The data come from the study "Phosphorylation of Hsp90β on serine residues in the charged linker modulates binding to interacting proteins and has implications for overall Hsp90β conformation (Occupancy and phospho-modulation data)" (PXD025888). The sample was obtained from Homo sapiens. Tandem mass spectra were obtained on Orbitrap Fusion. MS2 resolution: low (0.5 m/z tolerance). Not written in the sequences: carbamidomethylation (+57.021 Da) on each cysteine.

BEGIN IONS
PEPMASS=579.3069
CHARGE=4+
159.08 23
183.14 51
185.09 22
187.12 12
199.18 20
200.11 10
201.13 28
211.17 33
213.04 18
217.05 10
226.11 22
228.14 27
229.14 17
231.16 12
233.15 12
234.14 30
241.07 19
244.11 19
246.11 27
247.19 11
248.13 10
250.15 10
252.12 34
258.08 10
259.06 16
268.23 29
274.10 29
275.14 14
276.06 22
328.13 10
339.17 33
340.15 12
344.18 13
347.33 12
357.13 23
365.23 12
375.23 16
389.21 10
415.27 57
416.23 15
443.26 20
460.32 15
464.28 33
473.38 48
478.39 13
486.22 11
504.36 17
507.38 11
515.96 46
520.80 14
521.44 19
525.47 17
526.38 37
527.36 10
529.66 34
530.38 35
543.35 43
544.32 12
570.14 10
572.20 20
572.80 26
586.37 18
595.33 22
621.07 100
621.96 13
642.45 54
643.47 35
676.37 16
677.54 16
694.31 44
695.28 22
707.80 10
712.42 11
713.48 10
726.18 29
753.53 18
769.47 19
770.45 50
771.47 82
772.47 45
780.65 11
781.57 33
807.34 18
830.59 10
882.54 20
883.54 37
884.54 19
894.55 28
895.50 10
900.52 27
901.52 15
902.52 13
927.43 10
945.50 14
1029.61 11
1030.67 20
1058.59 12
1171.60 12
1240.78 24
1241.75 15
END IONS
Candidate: K(+8)DPDMVK(+8)DIINEEEVQFLK(+8) (prob. 99%)
Monoisotopic mass: 2313.1988 Da | Error: -0.2 ppm | Intensity explained: 34%
Peaks accounted for:
234.14,b2-H2O
252.12,b2
268.23,y2
415.27,y3
416.23,y3 M+1
464.28,b4
473.38,b8^2
526.38,y4-NH3
527.36,y4-NH3 M+1
529.66,b9^2
543.35,y4
544.32,y4 M+1
586.37,b10^2
595.33,b5
642.45,y5
676.37,b6-H2O or y11-H2O^2
694.31,b6
695.28,b6 M+1
707.80,b12^2
771.47,y6
882.54,y7-H2O
900.52,y7
901.52,y7 M+1
927.43,b8-H2O
945.50,b8
1029.61,y8
1058.59,b9
1171.60,b10